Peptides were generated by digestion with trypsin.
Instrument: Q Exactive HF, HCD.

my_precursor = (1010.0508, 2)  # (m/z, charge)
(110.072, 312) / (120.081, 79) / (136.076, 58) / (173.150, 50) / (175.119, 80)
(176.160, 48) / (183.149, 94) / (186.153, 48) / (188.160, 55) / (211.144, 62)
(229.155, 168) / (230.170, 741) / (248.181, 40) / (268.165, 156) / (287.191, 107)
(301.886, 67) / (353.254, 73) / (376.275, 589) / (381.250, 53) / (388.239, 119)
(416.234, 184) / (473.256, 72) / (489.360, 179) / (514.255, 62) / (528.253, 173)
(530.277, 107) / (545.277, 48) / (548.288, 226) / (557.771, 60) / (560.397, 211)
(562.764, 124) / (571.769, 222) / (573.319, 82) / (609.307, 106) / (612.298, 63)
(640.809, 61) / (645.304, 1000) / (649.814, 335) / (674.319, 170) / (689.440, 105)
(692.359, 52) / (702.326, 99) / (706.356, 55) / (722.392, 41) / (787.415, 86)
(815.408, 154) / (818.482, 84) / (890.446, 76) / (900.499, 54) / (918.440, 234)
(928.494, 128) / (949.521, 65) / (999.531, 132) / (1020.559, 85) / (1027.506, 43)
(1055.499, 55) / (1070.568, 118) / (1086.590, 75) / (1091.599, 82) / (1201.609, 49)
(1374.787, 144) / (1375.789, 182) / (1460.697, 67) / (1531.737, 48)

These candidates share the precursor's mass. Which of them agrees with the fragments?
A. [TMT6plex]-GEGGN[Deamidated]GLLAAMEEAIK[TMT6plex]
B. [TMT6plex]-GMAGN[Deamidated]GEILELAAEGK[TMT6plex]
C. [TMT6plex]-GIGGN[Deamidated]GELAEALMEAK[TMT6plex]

The peptide is [TMT6plex]-GEGGN[Deamidated]GLLAAMEEAIK[TMT6plex] (A). b and y ions matched in the spectrum: 20 for A, 2 for B and 7 for C.

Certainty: very high, 99%
Fragment assignments:
b5 645.304
tag ion 230.170
y1 376.275
y3 560.397
b2 416.234
y11 iso1 1375.789
y2 489.360
b7 815.408
y11 1374.787
b9 999.531
b8 928.494
a2 388.239
b10 1070.568
b4 530.277
b1 287.191
y4 689.440
b6 702.326
a7 787.415
y7 1020.559
y5 818.482
y8 1091.599
b3 473.256
y6 949.521
a8 900.499
b11 1201.609